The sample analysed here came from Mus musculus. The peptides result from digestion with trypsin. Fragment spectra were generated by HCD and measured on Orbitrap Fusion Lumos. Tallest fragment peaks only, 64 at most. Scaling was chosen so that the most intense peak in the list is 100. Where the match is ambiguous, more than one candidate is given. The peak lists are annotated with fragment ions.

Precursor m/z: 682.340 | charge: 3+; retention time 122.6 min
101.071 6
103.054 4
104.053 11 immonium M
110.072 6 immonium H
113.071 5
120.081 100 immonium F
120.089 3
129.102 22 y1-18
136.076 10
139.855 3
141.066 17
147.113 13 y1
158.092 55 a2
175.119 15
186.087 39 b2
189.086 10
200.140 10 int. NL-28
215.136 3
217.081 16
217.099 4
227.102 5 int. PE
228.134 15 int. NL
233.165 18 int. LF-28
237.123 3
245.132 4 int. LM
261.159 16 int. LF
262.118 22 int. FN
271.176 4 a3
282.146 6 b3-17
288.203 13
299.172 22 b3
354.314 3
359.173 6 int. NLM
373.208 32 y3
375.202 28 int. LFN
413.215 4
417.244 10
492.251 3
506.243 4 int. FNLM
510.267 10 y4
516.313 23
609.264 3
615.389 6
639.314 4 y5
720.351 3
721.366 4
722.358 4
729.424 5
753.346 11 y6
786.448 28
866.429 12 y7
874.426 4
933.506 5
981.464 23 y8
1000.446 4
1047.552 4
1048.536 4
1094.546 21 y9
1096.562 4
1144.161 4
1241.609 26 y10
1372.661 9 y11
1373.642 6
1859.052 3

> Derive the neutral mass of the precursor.
Using (m/z − 1.00728) × 3, the mass is 2043.998 Da.

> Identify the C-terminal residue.
Lysine, i.e. K.

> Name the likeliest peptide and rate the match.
{"NALFNLMFLDLNEHPEK": "99%"}

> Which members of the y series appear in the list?
y1, y3, y4, y5, y6, y7, y8, y9, y10 and y11.

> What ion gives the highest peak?
Ion immonium F is the peak at m/z 120.081: the immonium ion of phenylalanine.

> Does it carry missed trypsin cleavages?
Missed cleavages: none.